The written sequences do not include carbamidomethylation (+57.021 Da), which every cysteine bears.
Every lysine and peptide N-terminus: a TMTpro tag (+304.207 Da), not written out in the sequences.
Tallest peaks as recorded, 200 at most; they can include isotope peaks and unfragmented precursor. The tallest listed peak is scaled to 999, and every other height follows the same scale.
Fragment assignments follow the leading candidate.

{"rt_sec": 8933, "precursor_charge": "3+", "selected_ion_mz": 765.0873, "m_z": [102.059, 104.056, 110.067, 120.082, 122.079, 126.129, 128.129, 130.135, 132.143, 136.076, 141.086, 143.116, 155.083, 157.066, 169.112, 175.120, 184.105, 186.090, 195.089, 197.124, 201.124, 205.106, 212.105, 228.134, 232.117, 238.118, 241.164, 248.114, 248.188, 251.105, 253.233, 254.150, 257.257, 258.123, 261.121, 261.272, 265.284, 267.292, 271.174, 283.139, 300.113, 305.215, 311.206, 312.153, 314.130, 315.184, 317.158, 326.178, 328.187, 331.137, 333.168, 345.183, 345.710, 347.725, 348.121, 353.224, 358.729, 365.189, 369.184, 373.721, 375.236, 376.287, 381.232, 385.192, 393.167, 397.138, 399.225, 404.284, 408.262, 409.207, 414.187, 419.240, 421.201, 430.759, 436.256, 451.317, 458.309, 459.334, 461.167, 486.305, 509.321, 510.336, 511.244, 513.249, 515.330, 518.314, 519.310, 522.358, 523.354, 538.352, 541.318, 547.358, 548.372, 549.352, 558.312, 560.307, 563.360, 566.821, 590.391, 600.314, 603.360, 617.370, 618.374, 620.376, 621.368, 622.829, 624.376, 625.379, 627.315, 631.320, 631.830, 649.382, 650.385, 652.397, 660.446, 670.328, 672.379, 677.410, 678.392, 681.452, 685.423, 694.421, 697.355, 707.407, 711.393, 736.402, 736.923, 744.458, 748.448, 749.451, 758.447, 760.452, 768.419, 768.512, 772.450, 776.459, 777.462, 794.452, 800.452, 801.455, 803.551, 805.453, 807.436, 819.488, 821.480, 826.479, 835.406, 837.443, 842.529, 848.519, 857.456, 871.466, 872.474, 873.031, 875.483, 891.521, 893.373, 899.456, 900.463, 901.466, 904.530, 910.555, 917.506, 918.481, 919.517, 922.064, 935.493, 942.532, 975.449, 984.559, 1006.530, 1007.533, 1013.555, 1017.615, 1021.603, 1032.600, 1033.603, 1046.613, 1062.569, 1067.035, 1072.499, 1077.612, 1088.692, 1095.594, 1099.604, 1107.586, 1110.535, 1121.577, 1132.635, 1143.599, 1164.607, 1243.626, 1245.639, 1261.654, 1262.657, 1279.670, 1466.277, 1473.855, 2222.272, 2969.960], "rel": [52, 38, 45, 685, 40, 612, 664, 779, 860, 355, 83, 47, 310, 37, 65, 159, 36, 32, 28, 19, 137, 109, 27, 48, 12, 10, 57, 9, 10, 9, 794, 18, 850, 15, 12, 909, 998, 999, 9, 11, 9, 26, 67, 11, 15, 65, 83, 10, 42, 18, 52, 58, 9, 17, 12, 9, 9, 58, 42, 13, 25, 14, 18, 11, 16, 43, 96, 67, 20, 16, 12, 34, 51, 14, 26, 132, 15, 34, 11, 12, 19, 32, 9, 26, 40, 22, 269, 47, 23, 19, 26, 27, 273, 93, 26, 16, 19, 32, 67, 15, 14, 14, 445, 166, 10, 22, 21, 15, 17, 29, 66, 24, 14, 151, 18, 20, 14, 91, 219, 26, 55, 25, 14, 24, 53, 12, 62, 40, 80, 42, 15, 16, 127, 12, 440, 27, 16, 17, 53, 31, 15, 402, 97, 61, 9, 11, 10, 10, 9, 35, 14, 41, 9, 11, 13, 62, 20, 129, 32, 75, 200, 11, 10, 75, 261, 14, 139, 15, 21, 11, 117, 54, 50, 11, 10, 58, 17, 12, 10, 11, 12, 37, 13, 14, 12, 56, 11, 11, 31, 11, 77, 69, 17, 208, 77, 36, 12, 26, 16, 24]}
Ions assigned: y1 at 175.120, y4 at 458.309, y5 at 515.330, y6 at 678.392, y7 at 807.436, y8 at 935.493, y9 at 1006.530, y10 at 1107.586, y11 at 1164.607, y12 at 1261.654, y12++ at 631.320, b1 at 404.284, b2 at 519.310, b3 at 618.374, b5 at 772.450, b6 at 919.517, b7 at 1032.600, y2-NH3 at 271.174, y8-NH3 at 918.481, y12-H2O at 1243.626, a1 at 376.287, a3 at 590.391, a5 at 744.458, a6 at 891.521, GGI internal at 228.134, VPG internal at 254.150, DVP internal at 312.153, Imm-F at 120.082, Imm-Y at 136.076, cleaved tag at 305.215, reporter ion at 126.129, reporter ion at 128.129, reporter ion at 130.135, reporter ion at 132.143, y9 13C at 1007.533, b7 13C at 1033.603, y12 13C at 1262.657
Likeliest peptide: VDVPGFLPGTAQEYGGIIR
Match confidence: 99%
PTMs: only the fixed ones
Error: -1.7 ppm
Matched intensity: 40%
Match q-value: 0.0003
Precursor neutral mass: 2292.240 Da

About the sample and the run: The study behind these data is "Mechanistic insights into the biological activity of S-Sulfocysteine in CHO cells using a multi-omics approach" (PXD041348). The sample analysed here came from Cricetulus griseus. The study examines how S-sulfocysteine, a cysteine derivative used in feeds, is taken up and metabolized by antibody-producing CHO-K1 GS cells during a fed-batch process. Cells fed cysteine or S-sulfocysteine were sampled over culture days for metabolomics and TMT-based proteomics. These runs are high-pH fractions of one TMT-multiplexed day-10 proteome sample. Experimental condition: run type: fraction series; strain: CHO-K1 GS; material: cells; extract: tryptic peptides, high pH reversed-phase fraction; fraction: fraction 3. Proteins were digested with trypsin. What were the spectra measured on? timsTOF Pro.